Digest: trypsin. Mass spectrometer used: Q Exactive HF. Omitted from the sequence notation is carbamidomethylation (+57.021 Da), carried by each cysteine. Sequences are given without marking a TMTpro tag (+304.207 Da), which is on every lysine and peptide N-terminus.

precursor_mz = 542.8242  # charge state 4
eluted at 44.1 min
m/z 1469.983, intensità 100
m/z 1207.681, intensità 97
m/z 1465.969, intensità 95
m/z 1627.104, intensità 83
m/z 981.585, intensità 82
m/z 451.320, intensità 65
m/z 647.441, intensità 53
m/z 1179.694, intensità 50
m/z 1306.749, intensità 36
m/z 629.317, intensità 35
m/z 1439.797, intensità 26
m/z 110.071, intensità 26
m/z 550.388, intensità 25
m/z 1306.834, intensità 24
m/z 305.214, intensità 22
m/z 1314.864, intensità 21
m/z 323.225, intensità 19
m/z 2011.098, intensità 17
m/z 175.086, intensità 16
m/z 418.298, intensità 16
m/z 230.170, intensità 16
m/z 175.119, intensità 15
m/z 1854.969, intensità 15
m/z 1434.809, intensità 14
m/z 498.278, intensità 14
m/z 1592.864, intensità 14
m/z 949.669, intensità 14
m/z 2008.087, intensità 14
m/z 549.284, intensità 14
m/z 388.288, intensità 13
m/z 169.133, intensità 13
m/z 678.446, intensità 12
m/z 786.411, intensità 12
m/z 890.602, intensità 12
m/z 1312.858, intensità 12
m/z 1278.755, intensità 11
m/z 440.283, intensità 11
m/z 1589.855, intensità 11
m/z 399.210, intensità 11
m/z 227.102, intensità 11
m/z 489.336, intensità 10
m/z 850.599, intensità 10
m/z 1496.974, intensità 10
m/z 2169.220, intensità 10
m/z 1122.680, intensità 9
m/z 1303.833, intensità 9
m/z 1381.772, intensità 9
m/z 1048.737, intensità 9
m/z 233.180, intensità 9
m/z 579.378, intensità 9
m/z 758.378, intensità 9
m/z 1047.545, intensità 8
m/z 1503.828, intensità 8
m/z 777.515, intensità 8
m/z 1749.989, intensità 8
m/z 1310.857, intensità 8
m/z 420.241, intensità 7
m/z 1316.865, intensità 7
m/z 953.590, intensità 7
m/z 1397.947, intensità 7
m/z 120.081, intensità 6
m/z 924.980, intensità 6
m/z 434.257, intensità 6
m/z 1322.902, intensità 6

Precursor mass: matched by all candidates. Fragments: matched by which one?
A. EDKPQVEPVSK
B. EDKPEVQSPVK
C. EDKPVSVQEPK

EDKPEVQSPVK, option B. Per candidate, the matched b and y ions number 5 for A, 9 for B and 4 for C.

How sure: very strong, 99%
Explained peaks:
mz,ion
305.214,whole tag
434.257,b1
451.320,y1
549.284,b2
550.388,y2
647.441,y3
953.590,a3
981.585,b3
1179.694,a5
1207.681,b5
1278.755,a6
1306.749,b6
1434.809,b7
1503.828,b8-H2O